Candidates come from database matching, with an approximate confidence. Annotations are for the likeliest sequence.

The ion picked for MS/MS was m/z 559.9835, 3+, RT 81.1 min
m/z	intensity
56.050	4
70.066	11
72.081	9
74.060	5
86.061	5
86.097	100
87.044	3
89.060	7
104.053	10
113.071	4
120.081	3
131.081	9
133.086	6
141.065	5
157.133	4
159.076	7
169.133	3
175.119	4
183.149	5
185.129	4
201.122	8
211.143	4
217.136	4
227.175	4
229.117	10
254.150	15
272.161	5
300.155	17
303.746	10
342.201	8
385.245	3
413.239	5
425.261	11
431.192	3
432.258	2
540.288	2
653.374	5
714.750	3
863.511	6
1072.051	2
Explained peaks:
ion	m/z
y1 +R	175.119
y3 +HL	425.261
y4 +D	540.288
y5 +L	653.374
y7 +PI	863.511
y7(2+)	432.258
b2 +GT	159.076
b3 +L	272.161
b2-18	141.065
b3-18	254.150
a2	131.081
int. LA-28	157.133
int. PI-28	183.149
int. LA	185.129
int. DI-28	201.122
int. PI	211.143
int. IL	227.175
int. DI	229.117
int. LAD	300.155
int. DIL	342.201
int. LADI	413.239
imm. P	70.066
imm. T	74.060
imm. L/I	86.097
imm. M	104.053
Interpretation: GTLADILMPILDHLR
Confidence in the match: firm, 99%
Close rivals: -
Intensity explained: 80%
Observed mass: 1676.929 Da
Order not fixed by the main ion series: G1-T2, A4-M8, P9-I10, H13-L14

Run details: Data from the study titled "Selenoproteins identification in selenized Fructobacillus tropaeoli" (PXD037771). Sample from Fructobacillus tropaeoli. Experimental condition: strain: CRL 2034; material: cell-free extract; medium: MRSf; time: 24 h growth; extract: size-exclusion chromatography selenium peak fraction, trypsin digest. Proteolysis: trypsin. MS2 spectra: HCD, acquired on Q Exactive HF.